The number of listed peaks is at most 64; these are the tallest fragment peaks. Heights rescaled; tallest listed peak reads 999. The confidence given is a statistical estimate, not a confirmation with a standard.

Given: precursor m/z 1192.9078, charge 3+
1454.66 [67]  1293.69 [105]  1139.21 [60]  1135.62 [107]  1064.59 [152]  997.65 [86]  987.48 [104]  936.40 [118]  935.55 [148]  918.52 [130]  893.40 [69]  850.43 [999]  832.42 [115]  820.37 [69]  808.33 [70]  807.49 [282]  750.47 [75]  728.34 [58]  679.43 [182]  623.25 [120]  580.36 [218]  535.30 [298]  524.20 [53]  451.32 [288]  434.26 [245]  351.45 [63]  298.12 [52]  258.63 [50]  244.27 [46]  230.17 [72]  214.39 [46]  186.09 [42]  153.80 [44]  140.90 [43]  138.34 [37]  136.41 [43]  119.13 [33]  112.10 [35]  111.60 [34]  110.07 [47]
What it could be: {"[+304.2071]-ETPW[+31.9898]HGQGQDQGQGPSQESAAEQGAVEK[+304.2071]": "90%"}
Elemental formula: C137[13C]14H232N40[15N]4O56 | Error: +0.2 ppm | Backbone bonds with an ion: 13 of 27 | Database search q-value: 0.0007 | From protein: Synaptophysin-like protein 2 (Sypl2, O89104) | Position in protein: 236-263 | Species: Mus musculus | Observed mass: 3575.702 Da
Matched peaks: {"y1": 451.32, "y2": 580.36, "y3": 679.43, "y4": 750.47, "y5": 807.49, "y6": 935.55, "y7": 1064.59, "y8": 1135.62, "y10": 1293.69, "b1": 434.26, "b2": 535.30, "b4": 850.43, "b5": 987.48, "y6-NH3": 918.52, "b4-H2O": 832.42, "b10-H2O": 1454.66, "b12-H2O^2": 820.37, "internal GQ": 186.09, "immonium H": 110.07}

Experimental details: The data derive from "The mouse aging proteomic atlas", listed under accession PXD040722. Organism(s): Mus musculus. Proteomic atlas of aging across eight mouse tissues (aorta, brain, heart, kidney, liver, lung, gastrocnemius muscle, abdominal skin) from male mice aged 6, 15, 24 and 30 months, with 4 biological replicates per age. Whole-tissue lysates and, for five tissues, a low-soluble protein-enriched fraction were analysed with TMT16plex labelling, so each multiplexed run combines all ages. Experimental condition: strain: C57BL/6J; genotype: wild type; mixed in run: ages 6, 15, 24 and 30 months. The digesting enzyme was trypsin. Instrument | Orbitrap Fusion Lumos.